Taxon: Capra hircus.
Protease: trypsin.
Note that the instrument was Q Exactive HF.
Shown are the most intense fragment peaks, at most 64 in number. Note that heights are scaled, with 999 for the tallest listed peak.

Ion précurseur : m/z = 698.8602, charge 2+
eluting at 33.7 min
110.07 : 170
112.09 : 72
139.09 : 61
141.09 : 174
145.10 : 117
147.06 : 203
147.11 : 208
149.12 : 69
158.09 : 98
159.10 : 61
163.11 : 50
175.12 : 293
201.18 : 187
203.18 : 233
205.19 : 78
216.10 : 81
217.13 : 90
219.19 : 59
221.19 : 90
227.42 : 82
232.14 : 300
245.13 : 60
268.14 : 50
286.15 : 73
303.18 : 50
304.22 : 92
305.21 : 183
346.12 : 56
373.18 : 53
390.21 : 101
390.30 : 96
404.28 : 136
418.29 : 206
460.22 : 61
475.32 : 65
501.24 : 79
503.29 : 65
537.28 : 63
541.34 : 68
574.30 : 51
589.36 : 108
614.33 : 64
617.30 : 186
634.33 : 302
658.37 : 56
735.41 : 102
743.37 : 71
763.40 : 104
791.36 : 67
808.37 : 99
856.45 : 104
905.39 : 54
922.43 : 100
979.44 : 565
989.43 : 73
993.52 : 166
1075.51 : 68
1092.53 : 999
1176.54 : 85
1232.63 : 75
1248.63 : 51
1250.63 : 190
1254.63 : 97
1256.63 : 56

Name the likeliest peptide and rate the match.
(+304.21)-IGNC(+71.04)PFSQR
Certainty: probable

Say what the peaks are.
979.44  y8
634.33  y5
175.12  y1
418.29  b1
617.30  y5-NH3
589.36  b3
763.40  b4
735.41  a4
390.21  y3
922.43  y7
808.37  y6
158.09  y1-NH3
390.30  a1
286.15  y2-NH3
112.09  R-NH3 immonium
791.36  y6-NH3
475.32  b2
537.28  y4
460.22  int(PFSQ)
346.12  int(GNC(+71.04))
905.39  y7-NH3
373.18  y3-NH3
303.18  y2

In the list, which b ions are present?
b1, b2, b3 and b4.

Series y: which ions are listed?
y1, y2, y3, y4, y5, y6, y7 and y8.

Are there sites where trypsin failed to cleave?
Zero.

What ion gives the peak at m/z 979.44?
Peak at m/z 979.44, assigned y8: the last 8 residues (GNCPFSQR), charge 1+.